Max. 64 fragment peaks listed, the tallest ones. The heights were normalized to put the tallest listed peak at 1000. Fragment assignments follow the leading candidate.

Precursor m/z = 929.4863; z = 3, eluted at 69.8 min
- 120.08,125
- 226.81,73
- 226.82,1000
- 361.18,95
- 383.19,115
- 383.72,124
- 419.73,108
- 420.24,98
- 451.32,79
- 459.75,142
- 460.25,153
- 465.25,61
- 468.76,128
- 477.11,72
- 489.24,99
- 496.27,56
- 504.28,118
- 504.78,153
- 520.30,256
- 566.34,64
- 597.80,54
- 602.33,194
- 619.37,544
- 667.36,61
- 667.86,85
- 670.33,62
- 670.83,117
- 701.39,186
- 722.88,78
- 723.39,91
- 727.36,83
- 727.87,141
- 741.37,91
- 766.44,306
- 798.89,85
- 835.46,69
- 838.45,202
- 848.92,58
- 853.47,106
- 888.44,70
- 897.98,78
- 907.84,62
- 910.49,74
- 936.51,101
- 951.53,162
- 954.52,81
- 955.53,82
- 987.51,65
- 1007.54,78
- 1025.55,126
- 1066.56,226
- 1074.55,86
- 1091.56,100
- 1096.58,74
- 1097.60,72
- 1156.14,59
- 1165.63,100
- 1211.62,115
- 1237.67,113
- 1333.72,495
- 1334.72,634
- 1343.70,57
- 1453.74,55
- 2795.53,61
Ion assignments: 120.08 Imm-F, 361.18 y3, 383.19 internal-PAVD, 419.73 y7++, 465.25 internal-VDIH, 489.24 y4, 520.30 b2, 602.33 y5, 619.37 b3, 667.36 y12++, 667.86 y12++ 13C, 701.39 y6, 722.88 y13-NH3++, 766.44 b4, 835.46 b5-H2O, 838.45 y7, 853.47 b5, 936.51 b6-H2O, 951.53 y8, 954.52 b6, 955.53 b6 13C, 1007.54 b7-H2O, 1025.55 b7, 1066.56 y9, 1096.58 b8, 1165.63 y10, 1211.62 b9, 1333.72 y12, 1334.72 y12 13C
Best hit: [TMTpro]-SQVFSTAADNQPAVDIHVLQGER, probability 0.99
Chemical formula: C114[13C]7H193N33[15N]2O40
Theoretical neutral mass: 2785.4320 Da
Precursor error: +1.8 ppm
Explained intensity: 55%
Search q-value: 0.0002
From protein: Chaperone protein DnaK (dnaK, Q6MNF8)
Protein positions: 415-437
Protein's organism: Bdellovibrio bacteriovorus
Measured neutral mass: 2785.437 Da
Order taken from the database: S1-Q2, N10-Q11, P12-A13, G21-R23
Probably mixed in: [TMTpro]-DGYTFVSHQQEVGTGYFDK[TMTpro], charge 3, m/z 929.47; its peaks: 451.32 y1, 566.34 y2, 741.37 b4, 888.44 b5, 987.51 b6, 1091.56 y7

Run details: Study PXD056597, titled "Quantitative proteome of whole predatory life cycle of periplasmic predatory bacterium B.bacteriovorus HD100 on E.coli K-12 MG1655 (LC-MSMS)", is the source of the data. The origin of the sample is Bdellovibrio bacteriovorus HD100. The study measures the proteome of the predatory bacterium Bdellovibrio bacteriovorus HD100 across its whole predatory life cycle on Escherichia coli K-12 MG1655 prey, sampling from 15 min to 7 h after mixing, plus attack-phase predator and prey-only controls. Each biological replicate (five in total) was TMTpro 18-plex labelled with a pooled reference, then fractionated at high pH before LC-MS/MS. Sample conditions: strain: HD100 and K-12 MG1655; material: cell pellet; genotype: wild type; medium: Ca/HEPES buffer. Digestion was done with trypsin. Instrument = Orbitrap Fusion Lumos.